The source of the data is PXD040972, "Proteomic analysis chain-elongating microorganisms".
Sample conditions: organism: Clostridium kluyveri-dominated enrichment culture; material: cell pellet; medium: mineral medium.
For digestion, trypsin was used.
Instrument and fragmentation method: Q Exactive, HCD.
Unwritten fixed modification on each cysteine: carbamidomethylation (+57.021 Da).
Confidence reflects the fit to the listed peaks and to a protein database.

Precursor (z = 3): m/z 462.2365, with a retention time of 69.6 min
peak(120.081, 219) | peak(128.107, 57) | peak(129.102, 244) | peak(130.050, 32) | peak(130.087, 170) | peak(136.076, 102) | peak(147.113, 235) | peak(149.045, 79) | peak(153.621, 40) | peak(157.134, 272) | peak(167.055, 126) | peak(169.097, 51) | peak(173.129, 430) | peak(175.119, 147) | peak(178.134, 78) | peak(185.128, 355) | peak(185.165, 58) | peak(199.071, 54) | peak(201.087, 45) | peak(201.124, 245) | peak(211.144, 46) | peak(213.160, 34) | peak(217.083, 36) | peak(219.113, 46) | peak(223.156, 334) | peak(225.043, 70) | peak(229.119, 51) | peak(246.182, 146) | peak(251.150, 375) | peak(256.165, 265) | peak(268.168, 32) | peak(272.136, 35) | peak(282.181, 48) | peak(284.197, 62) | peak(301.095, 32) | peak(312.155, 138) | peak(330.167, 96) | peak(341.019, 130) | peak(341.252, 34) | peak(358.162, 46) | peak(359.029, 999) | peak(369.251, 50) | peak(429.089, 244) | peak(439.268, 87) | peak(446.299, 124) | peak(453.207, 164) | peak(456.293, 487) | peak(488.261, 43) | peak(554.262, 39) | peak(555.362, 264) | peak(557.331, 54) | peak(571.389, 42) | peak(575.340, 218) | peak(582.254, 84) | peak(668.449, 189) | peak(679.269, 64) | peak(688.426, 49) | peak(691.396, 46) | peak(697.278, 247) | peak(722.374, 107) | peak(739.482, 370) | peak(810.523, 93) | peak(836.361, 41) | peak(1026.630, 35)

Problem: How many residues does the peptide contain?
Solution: 12 residues in total.

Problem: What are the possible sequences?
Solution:
1) HISDEDIESLVK [99%]

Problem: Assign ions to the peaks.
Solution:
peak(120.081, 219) ? | peak(128.107, 57) ? | peak(129.102, 244) y1-H2O | peak(130.050, 32) ? | peak(130.087, 170) y1-NH3 | peak(136.076, 102) ? | peak(147.113, 235) y1 | peak(149.045, 79) ? | peak(153.621, 40) ? | peak(157.134, 272) ? | peak(167.055, 126) ? | peak(169.097, 51) ? | peak(173.129, 430) ? | peak(175.119, 147) ? | peak(178.134, 78) ? | peak(185.128, 355) ? | peak(185.165, 58) ? | peak(199.071, 54) ? | peak(201.087, 45) ? | peak(201.124, 245) ? | peak(211.144, 46) ? | peak(213.160, 34) ? | peak(217.083, 36) ? | peak(219.113, 46) ? | peak(223.156, 334) a2 | peak(225.043, 70) ? | peak(229.119, 51) ? | peak(246.182, 146) y2 | peak(251.150, 375) b2 | peak(256.165, 265) ? | peak(268.168, 32) ? | peak(272.136, 35) ? | peak(282.181, 48) ? | peak(284.197, 62) ? | peak(301.095, 32) ? | peak(312.155, 138) internal-IES-H2O | peak(330.167, 96) internal-IES | peak(341.019, 130) ? | peak(341.252, 34) y3-H2O | peak(358.162, 46) internal-EDI | peak(359.029, 999) ? | peak(369.251, 50) ? | peak(429.089, 244) ? | peak(439.268, 87) ? | peak(446.299, 124) y4 | peak(453.207, 164) b4 | peak(456.293, 487) ? | peak(488.261, 43) ? | peak(554.262, 39) a5 | peak(555.362, 264) ? | peak(557.331, 54) y5-H2O | peak(571.389, 42) ? | peak(575.340, 218) y5 | peak(582.254, 84) b5 | peak(668.449, 189) ? | peak(679.269, 64) b6-H2O | peak(688.426, 49) y6 | peak(691.396, 46) ? | peak(697.278, 247) b6 | peak(722.374, 107) ? | peak(739.482, 370) ? | peak(810.523, 93) ? | peak(836.361, 41) ? | peak(1026.630, 35) ?

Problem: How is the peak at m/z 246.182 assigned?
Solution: m/z: 246.182 | Ion: y2 | Description: the last 2 residues (VK), charge 1+

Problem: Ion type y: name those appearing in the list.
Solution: y1, y2, y4, y5 and y6.

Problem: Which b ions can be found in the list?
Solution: b2, b4, b5 and b6.

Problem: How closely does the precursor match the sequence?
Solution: Calc. m/z 462.2367, error -0.4 ppm.